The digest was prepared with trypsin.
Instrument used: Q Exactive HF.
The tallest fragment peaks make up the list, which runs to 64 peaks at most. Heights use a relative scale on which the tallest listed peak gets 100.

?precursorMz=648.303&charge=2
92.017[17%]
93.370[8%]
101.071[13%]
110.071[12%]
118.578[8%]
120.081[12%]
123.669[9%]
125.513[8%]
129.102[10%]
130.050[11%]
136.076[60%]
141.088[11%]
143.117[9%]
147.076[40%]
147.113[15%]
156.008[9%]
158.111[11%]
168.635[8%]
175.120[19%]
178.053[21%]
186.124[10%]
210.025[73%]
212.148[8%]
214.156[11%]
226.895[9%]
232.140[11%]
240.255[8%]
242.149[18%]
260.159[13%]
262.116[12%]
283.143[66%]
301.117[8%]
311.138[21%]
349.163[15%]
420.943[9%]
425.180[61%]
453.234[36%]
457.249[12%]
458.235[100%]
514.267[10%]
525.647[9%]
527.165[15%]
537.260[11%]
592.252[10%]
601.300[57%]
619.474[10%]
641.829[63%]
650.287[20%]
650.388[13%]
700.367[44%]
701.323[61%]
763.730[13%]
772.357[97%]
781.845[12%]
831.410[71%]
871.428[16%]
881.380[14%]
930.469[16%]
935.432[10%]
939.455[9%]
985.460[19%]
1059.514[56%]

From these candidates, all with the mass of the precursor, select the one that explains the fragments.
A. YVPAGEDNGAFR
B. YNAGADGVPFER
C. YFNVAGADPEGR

C

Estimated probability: 99%
Peak annotations: 175.12 (y1), 232.14 (y2), 458.24 (y4), 701.32 (y7), 772.36 (y8), 871.43 (y9), 985.46 (y10), 311.14 (b2), 425.18 (b3), 935.43 (b9), 283.14 (a2), 120.08 (imm. F), 136.08 (imm. Y)